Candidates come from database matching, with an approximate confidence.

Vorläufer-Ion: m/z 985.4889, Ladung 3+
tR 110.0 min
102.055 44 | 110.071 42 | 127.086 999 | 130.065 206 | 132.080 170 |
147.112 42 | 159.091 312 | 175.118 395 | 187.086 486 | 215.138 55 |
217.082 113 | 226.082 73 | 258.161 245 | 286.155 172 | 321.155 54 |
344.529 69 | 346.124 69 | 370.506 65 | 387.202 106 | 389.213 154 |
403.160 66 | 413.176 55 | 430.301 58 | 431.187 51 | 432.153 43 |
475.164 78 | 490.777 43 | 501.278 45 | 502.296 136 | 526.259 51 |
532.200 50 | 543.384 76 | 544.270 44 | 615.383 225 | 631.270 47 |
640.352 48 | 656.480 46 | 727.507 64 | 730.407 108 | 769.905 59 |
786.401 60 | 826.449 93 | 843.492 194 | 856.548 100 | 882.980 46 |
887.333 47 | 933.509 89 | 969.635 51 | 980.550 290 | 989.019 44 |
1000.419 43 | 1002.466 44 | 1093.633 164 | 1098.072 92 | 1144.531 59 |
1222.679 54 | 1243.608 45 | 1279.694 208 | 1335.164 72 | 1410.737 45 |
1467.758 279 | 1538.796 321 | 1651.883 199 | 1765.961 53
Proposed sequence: VWTDEESNQTIIAGMGELHLDIIVDR (0.99)
Chemical formula: C128H204N34O44S; Calculated mass: 2953.4491 Da; Precursor error: -1.4 ppm; Bond coverage: 20 of 25; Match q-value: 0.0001; Observed mass: 2953.445 Da; Residues the ladder does not order: V1-W2, D4-E5, S7-Q9, V24-D25
Labelled peaks: imm(E) 102.055, imm(H) 110.071, imm(W) 159.091, y1 175.118, int TI 215.138, int TD 217.082, a2 258.161, b2 286.155, int TDE 346.124, b3 387.202, y3 389.213, int WTD 403.160, int SNQT 431.187, int TDEE 475.164, y8 2+ 490.777, y4 502.296, int WTDE 532.200, y5 615.383, b5 631.270, y11 2+ 640.352, y6 730.407, y14 2+ 769.905, y15 2+ 826.449, y7 843.492, y16 2+ 882.980, y17 2+ 933.509, y8 980.550, y18-NH3 2+ 989.019, y9 1093.633, y20 2+ 1098.072, y10 1222.679, y11 1279.694, y24 2+ 1335.164, y12 1410.737, y13 1467.758, y14 1538.796, y15 1651.883

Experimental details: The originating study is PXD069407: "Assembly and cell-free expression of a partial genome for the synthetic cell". The sample: material: cell-free expression reaction (PURE system); time: 16 h at 37 °C; extract: tryptic digest. Peptides were generated by digestion with trypsin. The experiment used Q Exactive as its mass spectrometer.